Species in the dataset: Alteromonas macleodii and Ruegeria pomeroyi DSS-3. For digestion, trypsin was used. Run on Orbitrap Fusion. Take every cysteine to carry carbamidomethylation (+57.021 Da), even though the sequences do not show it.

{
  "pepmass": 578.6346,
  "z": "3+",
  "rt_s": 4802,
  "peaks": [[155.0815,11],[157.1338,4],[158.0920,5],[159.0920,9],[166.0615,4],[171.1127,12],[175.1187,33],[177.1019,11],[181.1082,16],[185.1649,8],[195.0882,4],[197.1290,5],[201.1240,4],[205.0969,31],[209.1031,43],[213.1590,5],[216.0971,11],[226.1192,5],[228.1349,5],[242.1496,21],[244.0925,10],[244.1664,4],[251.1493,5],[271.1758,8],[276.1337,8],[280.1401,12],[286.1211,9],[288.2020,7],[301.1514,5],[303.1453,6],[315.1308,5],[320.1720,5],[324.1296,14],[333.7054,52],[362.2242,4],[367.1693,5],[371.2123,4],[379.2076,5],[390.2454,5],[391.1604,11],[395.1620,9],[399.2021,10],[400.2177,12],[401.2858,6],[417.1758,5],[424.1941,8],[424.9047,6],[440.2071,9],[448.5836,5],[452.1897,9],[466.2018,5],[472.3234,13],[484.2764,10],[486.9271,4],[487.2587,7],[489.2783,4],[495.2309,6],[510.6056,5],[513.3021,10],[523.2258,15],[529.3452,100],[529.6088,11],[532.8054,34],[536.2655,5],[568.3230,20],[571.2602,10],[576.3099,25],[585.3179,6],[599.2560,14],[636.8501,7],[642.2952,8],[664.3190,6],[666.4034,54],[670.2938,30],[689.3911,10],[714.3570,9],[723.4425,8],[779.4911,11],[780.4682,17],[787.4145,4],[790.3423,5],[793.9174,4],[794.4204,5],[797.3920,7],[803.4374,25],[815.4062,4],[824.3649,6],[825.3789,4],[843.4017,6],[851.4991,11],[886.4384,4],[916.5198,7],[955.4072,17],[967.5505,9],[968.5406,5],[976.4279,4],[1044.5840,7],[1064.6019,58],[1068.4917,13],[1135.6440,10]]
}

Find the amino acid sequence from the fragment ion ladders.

Precursor at m/z 578.6346 and 3+, hence neutral mass 1732.882 Da.

y ions: C-terminus first, starting mass water plus a proton (19.018):
y1 175.1187: +156.1009 = R
y2 288.2020: +113.0833 = L/I
y3 401.2858: +113.0838 = L/I
y4 472.3234: +71.0376 = A
y5 529.3452: +57.0218 = G
y6 666.4034: +137.0582 = H
y7 779.4911: +113.0877 = L/I
y9 967.5505: +188.0594 = a mass that would fit G + M
y10 1064.6019: +97.0514 = P
y11 1135.6440: +71.0421 = A
Whole peptide (MH+) minus the last y ion: 598.25 = a stretch that the mass alone does not identify

b ladder as read from the N-terminus, with a proton (1.007) as the base:
b2 205.0969: +204.0896 = a mass that would fit F + G
b3 276.1337: +71.0368 = A
b4 391.1604: +115.0267 = D
b6 599.2560: +208.0956 = a mass that would fit A + H
b7 670.2938: +71.0378 = A
b9 824.3649: +154.0711 = a mass that would fit G + P
b10 955.4072: +131.0423 = M
b11 1068.4917: +113.0845 = L/I

Joining the ladders at b 824.3649 and y 967.5505: 57.02 = G

From these steps alone: (204.0896 Da)AD(208.0956 Da)APGMLHGALLR. L is written for L/I.

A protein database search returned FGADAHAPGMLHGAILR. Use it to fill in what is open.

204.0896: FG, 204.090 by calculation
208.0956: AH, 208.096 by calculation
The peptide's calculated mass is 1732.883 Da.

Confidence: secure, 99%
Assigned peaks: {"internal PG": 155.0815, "y1-NH3": 158.0920, "y1": 175.1187, "a2": 177.1019, "internal AH-CO": 181.1082, "internal HG": 195.0882, "b2": 205.0969, "internal AH": 209.1031, "internal APG": 226.1192, "internal GAI": 242.1496, "internal GAD": 244.0925, "internal LH": 251.1493, "y2-NH3": 271.1758, "b3": 276.1337, "internal AHA": 280.1401, "internal PGM": 286.1211, "y2": 288.2020, "internal GADA": 315.1308, "internal DAH": 324.1296, "y6²⁺": 333.7054, "internal LHGA": 379.2076, "y7²⁺": 390.2454, "b4": 391.1604, "internal PGML": 399.2021, "y3": 401.2858, "y4": 472.3234, "y9²⁺": 484.2764, "y14³⁺": 486.9271, "y14³⁺ 13C": 487.2587, "y15³⁺": 510.6056, "y5": 529.3452, "y16³⁺": 529.6088, "y10²⁺": 532.8054, "internal PGMLH": 536.2655, "y11²⁺": 568.3230, "a6": 571.2602, "b6": 599.2560, "y12²⁺": 636.8501, "a7": 642.2952, "y6": 666.4034, "b7": 670.2938, "y7": 779.4911, "y16²⁺": 793.9174, "y16²⁺ 13C": 794.4204, "b9": 824.3649, "b10": 955.4072, "y9": 967.5505, "y10": 1064.6019, "b11": 1068.4917, "y11": 1135.6440}